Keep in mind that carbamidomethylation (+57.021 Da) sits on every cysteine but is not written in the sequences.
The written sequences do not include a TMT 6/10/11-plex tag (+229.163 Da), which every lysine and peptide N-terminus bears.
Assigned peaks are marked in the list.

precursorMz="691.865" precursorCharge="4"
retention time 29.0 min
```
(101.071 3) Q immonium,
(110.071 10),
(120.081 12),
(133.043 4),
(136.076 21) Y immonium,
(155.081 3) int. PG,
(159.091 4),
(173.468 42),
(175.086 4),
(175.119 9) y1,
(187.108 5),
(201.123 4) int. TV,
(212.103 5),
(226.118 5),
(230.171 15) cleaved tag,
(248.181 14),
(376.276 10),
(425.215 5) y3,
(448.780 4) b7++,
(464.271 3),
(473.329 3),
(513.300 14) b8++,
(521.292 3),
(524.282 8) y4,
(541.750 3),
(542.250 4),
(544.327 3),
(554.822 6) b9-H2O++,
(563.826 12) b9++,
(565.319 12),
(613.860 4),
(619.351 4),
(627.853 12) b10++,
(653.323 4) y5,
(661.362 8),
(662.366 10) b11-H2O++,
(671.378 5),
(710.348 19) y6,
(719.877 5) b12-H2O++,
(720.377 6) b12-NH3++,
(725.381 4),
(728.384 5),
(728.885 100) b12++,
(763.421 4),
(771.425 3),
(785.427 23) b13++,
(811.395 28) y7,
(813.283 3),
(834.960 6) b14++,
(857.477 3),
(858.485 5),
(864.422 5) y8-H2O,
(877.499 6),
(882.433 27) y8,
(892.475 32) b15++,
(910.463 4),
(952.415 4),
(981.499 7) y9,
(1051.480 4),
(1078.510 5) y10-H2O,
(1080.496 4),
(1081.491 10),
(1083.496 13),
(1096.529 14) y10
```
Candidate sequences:
* GRPGTVVETQSDLVDVATGEVYSR: 0.99
PTMs: only the fixed ones
Molecular formula: C115[13C]4H195N32[15N]O42
Share of listed intensity explained: 63%
Cleavages seen: 15 of 23
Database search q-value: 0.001
Protein: Uncharacterized protein (CTHT_0073170, G0SHS2)
Position in protein: 124-147
Organism: Chaetomium thermophilum
Residues the ladder does not order: G1-V7, S11-D12, Y22-S23

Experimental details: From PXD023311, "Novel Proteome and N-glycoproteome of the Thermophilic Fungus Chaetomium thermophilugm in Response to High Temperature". Origin (species): Thermochaetoides thermophila. Experimental condition: strain: CGMCC 3.17990; material: mycelium; medium: CCM medium; time: 3 days growth; temperature: 30, 50 and 55 °C mixed in one TMT set; fraction: 4. Peptides were produced with trypsin as the protease. MS/MS on Q Exactive Plus, fragmentation by HCD.